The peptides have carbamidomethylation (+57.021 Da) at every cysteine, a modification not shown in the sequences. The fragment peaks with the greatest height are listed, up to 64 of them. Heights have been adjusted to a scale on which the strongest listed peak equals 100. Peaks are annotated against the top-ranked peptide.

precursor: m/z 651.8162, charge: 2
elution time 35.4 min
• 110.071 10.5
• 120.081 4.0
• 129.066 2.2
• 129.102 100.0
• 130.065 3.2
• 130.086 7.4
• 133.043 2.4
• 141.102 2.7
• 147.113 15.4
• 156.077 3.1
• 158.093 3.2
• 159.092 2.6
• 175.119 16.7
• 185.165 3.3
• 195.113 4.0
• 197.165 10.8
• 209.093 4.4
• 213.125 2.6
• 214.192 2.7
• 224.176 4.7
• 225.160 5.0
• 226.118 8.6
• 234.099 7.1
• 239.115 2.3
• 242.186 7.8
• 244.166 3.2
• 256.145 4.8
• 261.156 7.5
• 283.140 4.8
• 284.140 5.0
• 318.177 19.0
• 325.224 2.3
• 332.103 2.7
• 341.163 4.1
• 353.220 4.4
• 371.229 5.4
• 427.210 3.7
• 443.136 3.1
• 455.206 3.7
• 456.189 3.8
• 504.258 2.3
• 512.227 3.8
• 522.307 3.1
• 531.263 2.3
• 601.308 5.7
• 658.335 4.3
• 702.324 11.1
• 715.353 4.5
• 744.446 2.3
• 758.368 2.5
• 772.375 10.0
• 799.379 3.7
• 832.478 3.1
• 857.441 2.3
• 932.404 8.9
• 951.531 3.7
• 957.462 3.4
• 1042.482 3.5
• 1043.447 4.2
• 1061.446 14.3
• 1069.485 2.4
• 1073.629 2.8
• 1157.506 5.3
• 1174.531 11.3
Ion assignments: 147.113 is y1 +K | 261.156 is y2 +N | 318.177 is y3 +G | 504.258 is y4 +W | 601.308 is y5 +P | 658.335 is y6 +G | 715.353 is y7 +G | 772.375 is y8 +G | 932.404 is y9 +C | 1061.446 is y10 +E | 1174.531 is y11 +L | 242.186 is b2 +KL | 371.229 is b3 +E | 531.263 is b4 +C | 702.324 is b7 +GGG | 799.379 is b8 +P | 1042.482 is b10 +WG | 129.102 is y1-H2O | 130.086 is y1-NH3 | 1043.447 is y10-H2O | 1157.506 is y11-NH3 | 224.176 is b2-H2O | 225.160 is b2-NH3 | 353.220 is b3-H2O | 214.192 is a2 | 332.103 is internal CGGG | 341.163 is internal GPW | 455.206 is internal PWGN | 133.043 is C(cam) immonium | 159.092 is W immonium
Best hit: KLECGGGPWGNK
Confidence in the match: firm
Matched intensity: 66%
Bonds covered: 11 of 11
Source protein: Aldehyde dehydrogenase 1A1 (ALDH1A1, P00352)
Organism: Homo sapiens

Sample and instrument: The origin of the sample is Homo sapiens. Sample details: clinical group: histologically normal; time: adult; material: liver; extract: basic reversed-phase peptide fractionation; method: basic reversed-phase fractionation, LTQ Orbitrap Elite; fraction: 05. These are HCD spectra.